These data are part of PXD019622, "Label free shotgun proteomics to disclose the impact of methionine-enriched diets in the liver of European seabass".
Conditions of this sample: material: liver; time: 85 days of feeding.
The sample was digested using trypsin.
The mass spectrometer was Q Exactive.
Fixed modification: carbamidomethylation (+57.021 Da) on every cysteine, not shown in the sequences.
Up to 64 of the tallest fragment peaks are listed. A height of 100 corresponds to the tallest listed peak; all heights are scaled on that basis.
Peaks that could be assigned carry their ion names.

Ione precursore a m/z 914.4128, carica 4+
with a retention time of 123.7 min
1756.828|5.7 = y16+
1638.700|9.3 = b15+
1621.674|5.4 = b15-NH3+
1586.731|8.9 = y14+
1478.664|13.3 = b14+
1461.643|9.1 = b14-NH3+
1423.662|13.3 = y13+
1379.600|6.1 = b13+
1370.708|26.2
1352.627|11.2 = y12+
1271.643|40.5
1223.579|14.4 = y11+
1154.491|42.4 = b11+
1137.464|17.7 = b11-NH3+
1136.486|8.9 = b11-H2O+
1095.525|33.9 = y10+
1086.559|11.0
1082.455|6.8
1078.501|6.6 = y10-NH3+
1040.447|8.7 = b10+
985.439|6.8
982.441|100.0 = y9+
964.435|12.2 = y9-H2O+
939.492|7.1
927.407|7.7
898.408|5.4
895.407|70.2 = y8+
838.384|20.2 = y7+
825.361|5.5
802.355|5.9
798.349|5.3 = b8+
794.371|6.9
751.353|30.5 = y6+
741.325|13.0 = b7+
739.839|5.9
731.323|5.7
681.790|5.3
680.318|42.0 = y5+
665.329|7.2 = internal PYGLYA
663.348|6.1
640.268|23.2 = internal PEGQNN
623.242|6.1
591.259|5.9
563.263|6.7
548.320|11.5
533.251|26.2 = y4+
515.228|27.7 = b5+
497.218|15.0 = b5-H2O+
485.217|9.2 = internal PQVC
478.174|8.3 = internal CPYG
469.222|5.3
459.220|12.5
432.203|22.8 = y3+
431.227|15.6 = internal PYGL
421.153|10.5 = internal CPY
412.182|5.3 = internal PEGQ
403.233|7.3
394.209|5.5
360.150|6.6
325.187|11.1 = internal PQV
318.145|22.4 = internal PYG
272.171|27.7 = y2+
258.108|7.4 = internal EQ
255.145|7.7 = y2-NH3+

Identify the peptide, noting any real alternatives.
CPGSLPEGQNNPQVCPYGLYAEQLSGSAFTCPR
Estimated confidence: 99%

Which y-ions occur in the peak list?
y2, y3, y4, y5, y6, y7, y8, y9, y10, y11, y12, y13, y14 and y16.

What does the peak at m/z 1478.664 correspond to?
Assignment for m/z 1478.664: b14+, i.e. the first 14 residues (CPGSLPEGQNNPQV), charge 1+.